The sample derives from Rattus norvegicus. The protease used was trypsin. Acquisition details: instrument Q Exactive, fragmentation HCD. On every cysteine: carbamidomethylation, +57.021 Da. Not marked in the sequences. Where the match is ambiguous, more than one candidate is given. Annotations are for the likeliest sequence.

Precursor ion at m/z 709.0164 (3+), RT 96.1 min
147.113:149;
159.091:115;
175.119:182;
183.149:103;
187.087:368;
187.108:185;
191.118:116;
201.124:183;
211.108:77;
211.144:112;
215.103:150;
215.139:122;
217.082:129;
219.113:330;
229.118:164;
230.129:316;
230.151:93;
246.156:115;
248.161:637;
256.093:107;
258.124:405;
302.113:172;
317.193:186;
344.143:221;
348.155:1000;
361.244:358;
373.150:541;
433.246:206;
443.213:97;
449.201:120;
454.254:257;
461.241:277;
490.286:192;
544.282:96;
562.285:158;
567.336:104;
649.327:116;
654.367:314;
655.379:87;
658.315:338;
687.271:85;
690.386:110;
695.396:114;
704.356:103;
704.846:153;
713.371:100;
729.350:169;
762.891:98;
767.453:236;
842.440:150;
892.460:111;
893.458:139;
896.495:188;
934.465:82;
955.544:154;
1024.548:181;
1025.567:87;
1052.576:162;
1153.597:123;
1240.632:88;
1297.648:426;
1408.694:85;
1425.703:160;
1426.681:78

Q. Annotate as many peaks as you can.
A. 373.150 b3 | 1297.648 y12 | 258.124 b2 | 219.113 y4-NH3++ | 230.129 a2 | 654.367 y6 | 454.254 y4 | 767.453 y7 | 344.143 internal DVE | 896.495 y8 | 317.193 y3 | 187.108 internal DV-CO | 201.124 internal LS | 175.119 y1 | 1024.548 y9 | 302.113 internal WD | 229.118 internal VE | 1425.703 y13 | 704.846 y13-NH3++ | 215.103 internal DV | 217.082 internal SE | 1153.597 y10 | 649.327 y12++ | 246.156 y2 | 159.091 immonium W | 567.336 y5 | 704.356 y13-H2O++ | 762.891 y14++ | 443.213 internal DVEV | 1240.632 y11 | 1408.694 y13-NH3 | 934.465 y17++ | 211.108 internal VE-H2O

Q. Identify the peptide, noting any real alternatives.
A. AWDVEVQGSEQELSLHAAR - 99%